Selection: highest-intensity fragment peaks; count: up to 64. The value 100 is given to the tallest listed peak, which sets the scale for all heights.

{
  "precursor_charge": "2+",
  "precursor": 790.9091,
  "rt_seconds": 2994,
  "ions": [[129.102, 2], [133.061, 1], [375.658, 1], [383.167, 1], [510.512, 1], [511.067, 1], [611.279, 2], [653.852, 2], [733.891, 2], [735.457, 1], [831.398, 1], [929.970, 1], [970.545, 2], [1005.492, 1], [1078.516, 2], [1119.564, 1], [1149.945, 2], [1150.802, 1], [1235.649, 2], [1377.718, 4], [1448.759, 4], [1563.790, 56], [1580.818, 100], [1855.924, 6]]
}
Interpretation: (-17.03)-QRDLDRIAGQVAAAN
ID confidence: fairly high, 90%
Chemical formula: C65H109N23O23
Precursor error: -1.9 ppm
Share of listed intensity explained: 61%
Cleavages seen: 6 of 14
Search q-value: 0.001
Species: Homo sapiens
Observed mass: 1579.804 Da
Residues whose order the peaks leave open: Q1-D3, L4-D5, R6-V11
Fragment assignments: 133.061 [y1], 383.167 [b3], 611.279 [b5], 653.852 [b12++], 970.545 [y10], 1119.564 [b10-NH3], 1235.649 [b11], 1377.718 [b13], 1448.759 [b14], 1580.818 [precursor]

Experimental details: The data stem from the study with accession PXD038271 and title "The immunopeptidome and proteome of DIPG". The sample analysed here came from Homo sapiens. Sample details: strain: SU-DIPG35; material: cultured cells; health: diffuse intrinsic pontine glioma; medium: tumor stem medium; extract: HLA-A2 peptide pull-down (BB7.2); method: Q Exactive Plus, nanoLC-MS/MS DDA. There was no protease digestion in this experiment.